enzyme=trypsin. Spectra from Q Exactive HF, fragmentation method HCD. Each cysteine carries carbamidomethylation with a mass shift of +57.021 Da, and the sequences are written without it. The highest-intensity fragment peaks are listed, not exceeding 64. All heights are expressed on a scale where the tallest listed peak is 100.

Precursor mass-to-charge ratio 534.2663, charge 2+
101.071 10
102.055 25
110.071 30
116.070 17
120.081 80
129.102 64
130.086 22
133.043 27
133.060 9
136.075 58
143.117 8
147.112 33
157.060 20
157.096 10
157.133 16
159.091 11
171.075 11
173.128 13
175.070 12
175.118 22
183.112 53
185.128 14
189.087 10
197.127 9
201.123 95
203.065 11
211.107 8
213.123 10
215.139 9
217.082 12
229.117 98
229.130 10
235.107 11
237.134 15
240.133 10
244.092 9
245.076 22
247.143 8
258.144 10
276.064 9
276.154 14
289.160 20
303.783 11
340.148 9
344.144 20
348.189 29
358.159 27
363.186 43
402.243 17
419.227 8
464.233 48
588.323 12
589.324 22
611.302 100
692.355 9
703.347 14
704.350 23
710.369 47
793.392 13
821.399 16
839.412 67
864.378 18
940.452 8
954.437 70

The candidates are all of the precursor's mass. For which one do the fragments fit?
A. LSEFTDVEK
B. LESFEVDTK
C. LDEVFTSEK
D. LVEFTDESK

It's C: LDEVFTSEK. The matched b and y ions number 4 for A, 3 for B, 10 for C and 3 for D.

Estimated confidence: 99%
Peak assignments: 147.112 y1, 276.154 y2, 363.186 y3, 464.233 y4, 611.302 y5, 710.369 y6, 839.412 y7, 954.437 y8, 229.117 b2, 358.159 b3, 129.102 y1-H2O, 130.086 y1-NH3, 258.144 y2-H2O, 692.355 y6-H2O, 821.399 y7-H2O, 211.107 b2-H2O, 340.148 b3-H2O, 201.123 a2, 171.075 internal-TS-H2O, 189.087 internal-TS, 217.082 internal-SE, 245.076 internal-DE, 247.143 internal-VF, 344.144 internal-DEV, 348.189 internal-VFT, 102.055 Imm-E, 120.081 Imm-F